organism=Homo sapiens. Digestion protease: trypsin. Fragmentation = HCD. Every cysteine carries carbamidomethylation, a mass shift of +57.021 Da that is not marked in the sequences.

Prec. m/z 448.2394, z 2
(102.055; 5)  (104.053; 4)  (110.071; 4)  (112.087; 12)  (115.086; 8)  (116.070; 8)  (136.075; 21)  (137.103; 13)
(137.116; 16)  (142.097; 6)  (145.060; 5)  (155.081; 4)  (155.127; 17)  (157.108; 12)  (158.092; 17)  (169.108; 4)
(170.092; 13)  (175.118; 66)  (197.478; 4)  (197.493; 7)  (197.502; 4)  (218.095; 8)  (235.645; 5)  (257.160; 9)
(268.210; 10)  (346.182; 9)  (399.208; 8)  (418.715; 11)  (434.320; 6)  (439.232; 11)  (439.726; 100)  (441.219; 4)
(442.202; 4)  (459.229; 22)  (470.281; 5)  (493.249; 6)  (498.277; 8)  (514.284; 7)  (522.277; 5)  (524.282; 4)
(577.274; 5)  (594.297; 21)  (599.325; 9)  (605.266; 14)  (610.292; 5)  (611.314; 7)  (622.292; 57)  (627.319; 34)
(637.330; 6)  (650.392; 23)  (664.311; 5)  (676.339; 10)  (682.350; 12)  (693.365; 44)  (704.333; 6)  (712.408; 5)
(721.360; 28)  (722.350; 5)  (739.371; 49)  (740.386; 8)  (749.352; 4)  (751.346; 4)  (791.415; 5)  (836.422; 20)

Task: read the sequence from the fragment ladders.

Neutral mass 894.464 Da (precursor m/z 448.2394, 2+).

Stepping through the y ions from the C-terminus, beginning from water plus a proton (19.018):
y1 175.118: +156.100 = R
y ion 524.282: +349.164 = residues not identified by this step
y ion 611.314: +87.032 = S
y ion 682.350: +71.036 = A
y ion 739.371: +57.021 = G
From the last y ion to the whole peptide (MH+): 156.10 = R

b ions read from the N-terminal end; the starting point is a proton (1.007):
b ion 459.229: +458.222 = residues not identified by this step
b ion 622.292: +163.063 = Y
b ion 721.360: +99.068 = V
From the last b ion to the whole peptide (MH+, less water): 156.10 = R

The complement of y 524.282 lies 87.03 from b 459.229: S

Peptide match RGASSYVR; calc. mass 894.467 Da.

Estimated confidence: very high, 99%
Annotation: y1 +R (175.118) | y4 +SYV (524.282) | y5 +S (611.314) | y6 +A (682.350) | y7 +G (739.371) | b5 (459.229) | b6 +Y (622.292) | b7 +V (721.360) | y1-H2O (157.108) | y1-NH3 (158.092) | y2-NH3 (257.160) | y7-NH3 (722.350) | b5-H2O (441.219) | b5-NH3 (442.202) | b6-NH3 (605.266) | b7-NH3 (704.333) | a6 (594.297) | a7 (693.365) | prec-H2O²⁺ (439.232) | prec-NH3²⁺ (439.726) | immonium R-NH3 (112.087) | immonium Y (136.075)